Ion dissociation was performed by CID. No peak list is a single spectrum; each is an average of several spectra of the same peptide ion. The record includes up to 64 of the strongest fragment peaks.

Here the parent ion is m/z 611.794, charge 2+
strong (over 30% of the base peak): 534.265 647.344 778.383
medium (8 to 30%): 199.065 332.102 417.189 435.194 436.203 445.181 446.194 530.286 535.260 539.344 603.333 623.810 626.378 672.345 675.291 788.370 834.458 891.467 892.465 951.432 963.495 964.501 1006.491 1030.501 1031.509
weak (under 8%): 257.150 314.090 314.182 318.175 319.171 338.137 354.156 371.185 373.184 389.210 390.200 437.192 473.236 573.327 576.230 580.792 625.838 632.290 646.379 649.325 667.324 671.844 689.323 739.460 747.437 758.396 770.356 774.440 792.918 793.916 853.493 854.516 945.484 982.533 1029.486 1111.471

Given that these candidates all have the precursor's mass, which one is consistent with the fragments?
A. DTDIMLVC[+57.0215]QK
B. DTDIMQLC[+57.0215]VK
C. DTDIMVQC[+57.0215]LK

Select A (DTDIMLVC[+57.0215]QK). Count the b and y ions that match: 11 for A, 7 for B and 8 for C.

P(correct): 0.99
Labelled peaks: y3 (435.19); y4 (534.27); y5 (647.34); y6 (778.38); y7 (891.47); y8 (1006.49); b3 (332.10); b4 (445.18); b5 (576.23); b6 (689.32); b7 (788.37); y3-H2O (417.19); b2-H2O (199.07); b3-H2O (314.09); b7-H2O (770.36); internal-LVC[+57.0215] (373.18); internal-DIML (473.24); y3+i (436.20); y4+i (535.26); y7+i (892.47)